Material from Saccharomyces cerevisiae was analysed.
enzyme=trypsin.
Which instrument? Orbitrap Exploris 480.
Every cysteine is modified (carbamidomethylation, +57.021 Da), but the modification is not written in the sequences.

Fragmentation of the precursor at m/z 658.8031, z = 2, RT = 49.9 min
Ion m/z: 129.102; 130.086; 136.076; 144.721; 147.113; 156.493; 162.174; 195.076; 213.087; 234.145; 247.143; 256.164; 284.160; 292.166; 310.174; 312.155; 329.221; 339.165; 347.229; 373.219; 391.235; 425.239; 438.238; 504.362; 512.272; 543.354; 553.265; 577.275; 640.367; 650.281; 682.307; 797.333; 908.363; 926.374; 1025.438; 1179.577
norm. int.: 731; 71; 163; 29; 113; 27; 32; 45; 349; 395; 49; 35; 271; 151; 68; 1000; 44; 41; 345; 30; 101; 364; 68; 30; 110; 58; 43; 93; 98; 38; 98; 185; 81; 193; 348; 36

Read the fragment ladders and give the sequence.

Precursor m/z 658.8031 at 2+ works out to 1315.592 Da neutral mass.

Starting from water plus a proton (19.018), the y series reads from the C-terminus:
y1 147.113: +128.095 = K
y2 310.174: +163.061 = Y
y3 438.238: +128.064 = Q
y4 553.265: +115.027 = D
y5 682.307: +129.042 = E
y6 797.333: +115.026 = a mass that would fit D
y7 926.374: +129.041 = E
y8 1025.438: +99.064 = V
Delta mass, final y ion to intact peptide (MH+): 291.16 = a gap consistent with K + Y

b ladder from the N-terminus, baseline proton = 1.007:
b2 292.166: +291.159 = a gap consistent with K + Y
b3 391.235: +99.069 = V

Putting the steps together: {291.159}VE{115.026}EDQYK. This is not a full sequence.

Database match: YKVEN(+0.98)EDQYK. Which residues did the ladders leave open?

Gap 291.159 -> YK (291.158)
Gap 115.026 -> N(+0.98) (115.027)
Total: 1315.593 Da calculated, 1315.592 Da from the precursor.

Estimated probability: 0.99
Assigned peaks: 147.113 [y_1], 310.174 [y_2], 438.238 [y_3], 553.265 [y_4], 682.307 [y_5], 797.333 [y_6], 926.374 [y_7], 1025.438 [y_8], 577.275 [y_9++], 292.166 [b_2], 391.235 [b_3], 129.102 [y_1-H2O], 130.086 [y_1-NH3], 908.363 [y_7-H2O], 373.219 [b_3-H2O], 136.076 [immonium Y]